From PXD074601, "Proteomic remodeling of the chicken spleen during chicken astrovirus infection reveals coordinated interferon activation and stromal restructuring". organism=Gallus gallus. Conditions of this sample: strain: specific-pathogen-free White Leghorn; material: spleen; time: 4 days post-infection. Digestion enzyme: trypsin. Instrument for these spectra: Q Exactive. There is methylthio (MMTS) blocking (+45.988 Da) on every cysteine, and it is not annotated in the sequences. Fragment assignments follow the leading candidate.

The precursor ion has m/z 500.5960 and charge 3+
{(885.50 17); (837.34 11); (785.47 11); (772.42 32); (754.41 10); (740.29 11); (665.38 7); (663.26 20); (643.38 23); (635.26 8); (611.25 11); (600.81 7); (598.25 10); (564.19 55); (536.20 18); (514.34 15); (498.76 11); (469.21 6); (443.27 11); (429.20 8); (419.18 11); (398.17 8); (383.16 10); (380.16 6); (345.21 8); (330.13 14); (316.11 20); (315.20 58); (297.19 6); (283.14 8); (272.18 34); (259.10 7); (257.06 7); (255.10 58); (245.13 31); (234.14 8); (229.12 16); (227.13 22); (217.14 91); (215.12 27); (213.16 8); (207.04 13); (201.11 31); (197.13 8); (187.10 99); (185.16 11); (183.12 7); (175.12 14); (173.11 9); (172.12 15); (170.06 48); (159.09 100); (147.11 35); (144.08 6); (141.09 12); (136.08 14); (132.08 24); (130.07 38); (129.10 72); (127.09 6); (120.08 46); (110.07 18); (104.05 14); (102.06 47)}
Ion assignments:
102.06	imm E
147.11	y1
159.09	imm W
272.18	a2
297.19	y3-H2O
315.20	y3
316.11	int DAE
330.13	int EEA
429.20	int LDAE
498.76	y9-H2O++
514.34	y5
600.81	y11++
643.38	y6
754.41	y7-H2O
772.42	y7
885.50	y8
Candidates: {"WLDAELEEAKPAK": 0.99}
Mods: none
Chemical formula: C68H106N16O22
Calculated mass: 1498.7668 Da
Precursor error: -0.4 ppm
Backbone bonds with an ion: 7 of 12
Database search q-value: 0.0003
Order not shown by the fragments: W1-L2, D3-E5, A9-K10, P11-A12
Probably co-isolated: CREEVPELDCSK (3+, m/z 500.54): y2 234.14, b4 564.19, y5 611.25, b5 663.26, y6 740.29, y7 837.34